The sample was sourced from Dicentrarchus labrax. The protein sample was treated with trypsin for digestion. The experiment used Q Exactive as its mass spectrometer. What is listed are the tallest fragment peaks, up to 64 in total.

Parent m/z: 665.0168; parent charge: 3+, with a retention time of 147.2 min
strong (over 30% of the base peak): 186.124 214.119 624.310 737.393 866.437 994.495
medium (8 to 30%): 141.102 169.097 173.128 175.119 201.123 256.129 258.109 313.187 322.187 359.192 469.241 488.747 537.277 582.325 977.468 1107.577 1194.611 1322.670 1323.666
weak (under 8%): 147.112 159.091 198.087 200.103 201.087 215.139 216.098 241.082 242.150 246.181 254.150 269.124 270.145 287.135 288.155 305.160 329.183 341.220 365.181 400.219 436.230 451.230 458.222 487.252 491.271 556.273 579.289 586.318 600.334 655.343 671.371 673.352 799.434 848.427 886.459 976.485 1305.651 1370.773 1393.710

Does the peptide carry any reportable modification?
Nope.

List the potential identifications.
- NVVSSLAQSLQELSTNFR - secure, 99%

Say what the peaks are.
{"a2": 186.124, "y5": 624.310, "b2": 214.119, "y8": 994.495, "y6": 737.393, "y7": 866.437, "y10": 1194.611, "y4": 537.277, "b3": 313.187, "y1": 175.119, "SL-28 internal": 173.128, "y8-17": 977.468, "y9": 1107.577, "b6-18": 582.325, "SL internal": 201.123, "SSLA internal": 359.192, "QE internal": 258.109, "y11+i": 1323.666, "y8-18^2": 488.747, "y2": 322.187, "b5-18": 469.241, "y11": 1322.670, "y3": 436.230, "y8-18": 976.485, "SSL-18 internal": 270.145, "AQ internal": 200.103, "b7": 671.371, "y12": 1393.710, "LQ internal": 242.150, "y7-18": 848.427, "SSL internal": 288.155, "y2-17": 305.160, "y11-17": 1305.651, "SLQE internal": 458.222, "b4": 400.219, "QS-18 internal": 198.087, "AQS-18 internal": 269.124, "AQS internal": 287.135, "b9": 886.459, "b8": 799.434, "QSL internal": 329.183, "QS internal": 216.098, "b5": 487.252, "b6": 600.334}